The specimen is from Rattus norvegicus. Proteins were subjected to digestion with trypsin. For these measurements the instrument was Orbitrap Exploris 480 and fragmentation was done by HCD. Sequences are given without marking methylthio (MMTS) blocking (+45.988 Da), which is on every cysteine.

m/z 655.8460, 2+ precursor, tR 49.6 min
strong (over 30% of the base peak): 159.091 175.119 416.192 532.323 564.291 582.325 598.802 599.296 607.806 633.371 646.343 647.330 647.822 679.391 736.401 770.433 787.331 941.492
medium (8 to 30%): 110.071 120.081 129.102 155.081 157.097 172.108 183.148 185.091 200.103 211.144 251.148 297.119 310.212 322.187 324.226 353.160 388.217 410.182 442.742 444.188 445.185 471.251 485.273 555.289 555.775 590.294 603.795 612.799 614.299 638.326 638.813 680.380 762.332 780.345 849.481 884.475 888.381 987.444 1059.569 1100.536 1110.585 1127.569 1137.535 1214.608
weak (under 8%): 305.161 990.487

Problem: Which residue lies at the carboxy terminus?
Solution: R, arginine.

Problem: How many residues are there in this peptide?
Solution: Residue count: 11.

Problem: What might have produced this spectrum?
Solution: LPLVTPHTQCR
Conf.: fairly high, 90%

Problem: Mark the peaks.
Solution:
  110.071 H immonium
  175.119 y1
  183.148 a2
  211.144 b2
  324.226 b3
  485.273 b9-H2O++
  590.294 y10-H2O++
  599.296 y10++
  647.330 prec-NH3++
  787.331 y6
  888.381 y7
  987.444 y8
  1100.536 y9
Further peaks fit a co-eluting peptide: QAGGFLGPPPPSGK, charge 2, m/z 655.35; its peaks: b2 200.103, y4 388.217, y6 582.325, y8 736.401, y9 849.481, y12 1110.585